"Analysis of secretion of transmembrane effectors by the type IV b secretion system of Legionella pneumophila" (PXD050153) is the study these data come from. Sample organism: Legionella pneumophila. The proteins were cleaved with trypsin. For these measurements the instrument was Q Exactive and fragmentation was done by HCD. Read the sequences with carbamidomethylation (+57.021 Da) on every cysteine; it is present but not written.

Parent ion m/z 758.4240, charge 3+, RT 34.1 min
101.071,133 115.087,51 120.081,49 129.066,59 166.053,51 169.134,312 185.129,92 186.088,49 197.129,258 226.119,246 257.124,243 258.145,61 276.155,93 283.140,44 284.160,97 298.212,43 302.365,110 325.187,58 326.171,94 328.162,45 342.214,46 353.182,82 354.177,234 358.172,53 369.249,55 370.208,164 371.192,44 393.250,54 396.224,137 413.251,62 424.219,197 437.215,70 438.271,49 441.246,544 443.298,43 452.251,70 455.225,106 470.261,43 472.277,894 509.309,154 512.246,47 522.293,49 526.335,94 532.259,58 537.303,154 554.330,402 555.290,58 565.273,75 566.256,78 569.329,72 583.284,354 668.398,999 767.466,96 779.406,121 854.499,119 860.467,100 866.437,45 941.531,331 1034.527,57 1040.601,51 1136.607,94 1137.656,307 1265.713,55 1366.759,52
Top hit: AGQLAIPQQTGAPVSSVPVPVEK
Confidence in the match: very strong
Modifications: none | Precursor mass error: +3.3 ppm | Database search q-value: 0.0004 | Protein match: Protein-export membrane protein SecG (secG, A0A1S0VIN1)
Annotation:
101.071,133[a2] 115.087,51[?] 120.081,49[?] 129.066,59[b2] 166.053,51[?] 169.134,312[PV-CO internal] 185.129,92[LA internal] 186.088,49[GQ internal] 197.129,258[PV internal] 226.119,246[PQ internal] 257.124,243[b3] 258.145,61[y2-H2O] 276.155,93[y2] 283.140,44[?] 284.160,97[PVS internal] 298.212,43[LAI internal] 302.365,110[?] 325.187,58[GAPV internal] 326.171,94[PVE internal] 328.162,45[?] 342.214,46[a4] 353.182,82[b4-NH3] 354.177,234[PQQ internal] 358.172,53[QQT internal] 369.249,55[?] 370.208,164[b4] 371.192,44[PVSS internal] 393.250,54[VPVP internal] 396.224,137[?] 413.251,62[a5] 424.219,197[b5-NH3] 437.215,70[?] 438.271,49[?] 441.246,544[b5] 443.298,43[?] 452.251,70[?] 455.225,106[PQQT internal] 470.261,43[PVSSV internal] 472.277,894[y4] 509.309,154[?] 512.246,47[PQQTG internal] 522.293,49[PVPVE internal] 526.335,94[a6] 532.259,58[?] 537.303,154[b6-NH3] 554.330,402[b6] 555.290,58[?] 565.273,75[?] 566.256,78[?] 569.329,72[y11 2+] 583.284,354[PQQTGA internal] 668.398,999[y6] 767.466,96[y7] 779.406,121[?] 854.499,119[y8] 860.467,100[y17 2+] 866.437,45[?] 941.531,331[y9] 1034.527,57[?] 1040.601,51[y10] 1136.607,94[b12] 1137.656,307[y11] 1265.713,55[y13] 1366.759,52[y14]